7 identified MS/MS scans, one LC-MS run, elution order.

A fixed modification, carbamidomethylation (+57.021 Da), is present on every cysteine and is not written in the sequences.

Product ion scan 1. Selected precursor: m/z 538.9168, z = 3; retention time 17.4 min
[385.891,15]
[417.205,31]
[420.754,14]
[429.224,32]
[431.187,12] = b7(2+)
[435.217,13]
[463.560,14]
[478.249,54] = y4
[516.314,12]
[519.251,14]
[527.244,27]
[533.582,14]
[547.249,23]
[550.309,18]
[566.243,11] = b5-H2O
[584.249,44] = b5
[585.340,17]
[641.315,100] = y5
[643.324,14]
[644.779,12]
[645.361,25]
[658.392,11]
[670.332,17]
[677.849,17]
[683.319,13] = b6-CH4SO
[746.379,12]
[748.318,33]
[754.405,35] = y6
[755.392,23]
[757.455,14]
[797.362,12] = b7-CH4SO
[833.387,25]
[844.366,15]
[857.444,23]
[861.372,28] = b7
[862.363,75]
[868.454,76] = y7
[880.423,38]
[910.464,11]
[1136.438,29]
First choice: M(ox)HELGYNLYTTEK
Confidence: 90%

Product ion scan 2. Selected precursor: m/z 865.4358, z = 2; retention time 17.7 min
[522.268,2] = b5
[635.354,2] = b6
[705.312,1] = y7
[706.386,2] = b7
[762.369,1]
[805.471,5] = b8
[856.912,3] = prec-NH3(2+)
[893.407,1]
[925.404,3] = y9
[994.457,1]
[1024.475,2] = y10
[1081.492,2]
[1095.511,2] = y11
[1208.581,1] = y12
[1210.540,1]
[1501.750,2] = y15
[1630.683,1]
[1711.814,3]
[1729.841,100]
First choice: LDHGVLAVGYGSDNGQK
Confidence: 90%
Apparently also in the isolation window: VYADAESTMDASAAEAK, 2+, precursor 865.38. Ions: 762.369 (y8); 893.407 (y9); 994.457 (y10); 1081.492 (y11)

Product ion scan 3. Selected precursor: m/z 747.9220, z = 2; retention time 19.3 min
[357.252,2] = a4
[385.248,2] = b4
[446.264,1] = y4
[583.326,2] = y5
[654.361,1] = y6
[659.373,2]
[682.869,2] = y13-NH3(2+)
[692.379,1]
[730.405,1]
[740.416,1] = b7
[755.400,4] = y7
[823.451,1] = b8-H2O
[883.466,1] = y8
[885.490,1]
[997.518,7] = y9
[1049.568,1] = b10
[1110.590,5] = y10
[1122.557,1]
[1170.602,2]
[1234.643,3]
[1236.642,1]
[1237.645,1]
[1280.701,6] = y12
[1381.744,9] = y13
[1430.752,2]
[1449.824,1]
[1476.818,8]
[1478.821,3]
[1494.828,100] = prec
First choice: LTGLLNQTAHGELK
Confidence: 99%

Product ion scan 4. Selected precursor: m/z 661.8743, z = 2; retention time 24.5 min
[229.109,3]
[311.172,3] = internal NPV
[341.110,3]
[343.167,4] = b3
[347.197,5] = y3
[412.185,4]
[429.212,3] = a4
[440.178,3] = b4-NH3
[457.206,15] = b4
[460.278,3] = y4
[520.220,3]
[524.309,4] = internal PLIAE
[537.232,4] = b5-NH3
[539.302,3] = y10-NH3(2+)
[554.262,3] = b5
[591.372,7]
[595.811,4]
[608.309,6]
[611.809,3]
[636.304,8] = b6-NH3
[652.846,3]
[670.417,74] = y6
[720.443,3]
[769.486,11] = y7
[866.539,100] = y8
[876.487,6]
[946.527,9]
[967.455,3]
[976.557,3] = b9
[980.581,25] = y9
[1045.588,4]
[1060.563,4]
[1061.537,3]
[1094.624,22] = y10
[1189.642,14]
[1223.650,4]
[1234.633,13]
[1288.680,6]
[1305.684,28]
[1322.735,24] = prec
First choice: VENNPVPLIAEK
Confidence: 99%

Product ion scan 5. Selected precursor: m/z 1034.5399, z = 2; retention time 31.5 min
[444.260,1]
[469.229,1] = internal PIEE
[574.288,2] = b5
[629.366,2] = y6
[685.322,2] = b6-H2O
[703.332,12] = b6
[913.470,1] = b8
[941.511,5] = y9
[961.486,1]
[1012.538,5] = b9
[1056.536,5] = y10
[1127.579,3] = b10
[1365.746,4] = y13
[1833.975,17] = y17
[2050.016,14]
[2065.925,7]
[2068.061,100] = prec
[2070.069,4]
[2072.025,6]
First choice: FSPIEEPLVDPTNGQPVTK
Confidence: 90%

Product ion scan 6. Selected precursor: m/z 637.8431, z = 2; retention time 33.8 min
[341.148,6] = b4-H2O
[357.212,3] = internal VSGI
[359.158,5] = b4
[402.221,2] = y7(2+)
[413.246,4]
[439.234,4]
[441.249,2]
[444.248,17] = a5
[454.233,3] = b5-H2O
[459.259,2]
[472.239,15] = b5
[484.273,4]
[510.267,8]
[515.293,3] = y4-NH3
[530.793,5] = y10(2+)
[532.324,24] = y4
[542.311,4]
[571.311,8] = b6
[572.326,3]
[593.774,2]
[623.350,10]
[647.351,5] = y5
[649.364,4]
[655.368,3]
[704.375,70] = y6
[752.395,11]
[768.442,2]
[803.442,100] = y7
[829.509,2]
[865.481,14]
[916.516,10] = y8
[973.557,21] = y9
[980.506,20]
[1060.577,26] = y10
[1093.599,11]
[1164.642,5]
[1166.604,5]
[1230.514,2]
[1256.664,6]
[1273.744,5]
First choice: DVSGIVGDPIFR
Confidence: 99%

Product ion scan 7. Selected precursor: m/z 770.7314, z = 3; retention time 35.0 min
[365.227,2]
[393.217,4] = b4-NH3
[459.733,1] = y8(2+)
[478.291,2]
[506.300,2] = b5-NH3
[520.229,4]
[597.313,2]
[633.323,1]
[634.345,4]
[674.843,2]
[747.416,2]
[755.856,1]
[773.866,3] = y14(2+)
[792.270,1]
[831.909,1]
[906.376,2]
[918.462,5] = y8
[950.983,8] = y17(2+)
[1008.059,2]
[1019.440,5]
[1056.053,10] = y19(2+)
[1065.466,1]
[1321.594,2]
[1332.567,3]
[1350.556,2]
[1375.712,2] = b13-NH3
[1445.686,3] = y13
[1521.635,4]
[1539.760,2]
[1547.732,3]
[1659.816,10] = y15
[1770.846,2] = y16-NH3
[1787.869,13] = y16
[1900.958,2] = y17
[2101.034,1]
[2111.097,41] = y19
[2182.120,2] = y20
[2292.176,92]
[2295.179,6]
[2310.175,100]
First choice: QAPILQLTDGHAFPESMDIVK
Confidence: 90%

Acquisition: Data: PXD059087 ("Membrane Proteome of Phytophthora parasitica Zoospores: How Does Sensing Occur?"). Source species: Phytophthora nicotianae. The study asks which membrane proteins of Phytophthora parasitica zoospores could mediate environmental sensing, and whether they are polarized between flagella and cell body. Flagella and cell bodies were separated by vortexing, enriched for membrane proteins, gel-fractionated into bands and analysed by label-free LC-MS/MS in four biological replicates per fraction. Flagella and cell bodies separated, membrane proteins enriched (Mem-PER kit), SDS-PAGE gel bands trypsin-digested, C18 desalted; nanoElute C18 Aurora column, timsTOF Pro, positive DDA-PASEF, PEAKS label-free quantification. The sample: material: zoospore flagella membrane fraction; time: zoospore stage; medium: V8 liquid medium, then 2% water agar for 7 days, zoospores released in water; extract: membrane-enriched (Mem-PER), SDS-PAGE gel band in-gel tryptic digest. Protease: trypsin. Acquired on timsTOF Pro.